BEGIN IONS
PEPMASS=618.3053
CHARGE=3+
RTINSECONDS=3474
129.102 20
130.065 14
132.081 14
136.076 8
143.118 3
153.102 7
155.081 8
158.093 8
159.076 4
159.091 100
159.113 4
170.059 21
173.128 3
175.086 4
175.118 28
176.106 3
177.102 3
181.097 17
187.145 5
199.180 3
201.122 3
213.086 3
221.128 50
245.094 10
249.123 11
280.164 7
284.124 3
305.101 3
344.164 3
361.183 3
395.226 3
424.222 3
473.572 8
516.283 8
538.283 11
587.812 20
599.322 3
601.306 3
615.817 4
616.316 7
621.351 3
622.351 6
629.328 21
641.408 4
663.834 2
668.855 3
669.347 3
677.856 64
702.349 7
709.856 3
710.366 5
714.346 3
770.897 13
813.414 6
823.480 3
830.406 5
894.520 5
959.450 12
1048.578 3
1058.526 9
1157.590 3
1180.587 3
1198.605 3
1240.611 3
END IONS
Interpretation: TFWPM(ox)VVEQTTRGER
Match confidence: fairly confident
Alternatives: TFWP(ox)MVVEQTTRGER [doubtful]
PTMs: oxidation on M5; Chemical formula: C81H125N23O25S; Calculated mass: 1851.8938 Da; Explained intensity: 60%; Backbone bonds with an ion: 7 of 14; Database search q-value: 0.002; Neutral mass: 1851.894 Da
Peak labels (first sequence): y1-NH3 = 158.093, immonium W = 159.091, y1 = 175.118, y3²⁺ = 181.097, a2 = 221.128, internal PM(ox) = 245.094, b2 = 249.123, internal PM(ox)V = 344.164, y3 = 361.183, y7²⁺ = 424.222, y12³⁺ = 473.572, y9²⁺ = 538.283, y10²⁺ = 587.812, y5-NH3 = 601.306, y12-CH4SO²⁺ = 677.856, y6-NH3 = 702.349, y12²⁺ = 709.856, y7-NH3 = 830.406, y8-NH3 = 959.450, y9-NH3 = 1058.526, y10-NH3 = 1157.590

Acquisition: Species sampled: Hyphomicrobium sp. MC8b. Recorded for this sample: strain: MC8b; material: cells; medium: mineral minimal medium; time: exponential phase; genome: PRJEB40967. For digestion, trypsin was used. The measurements were made on Q Exactive HF.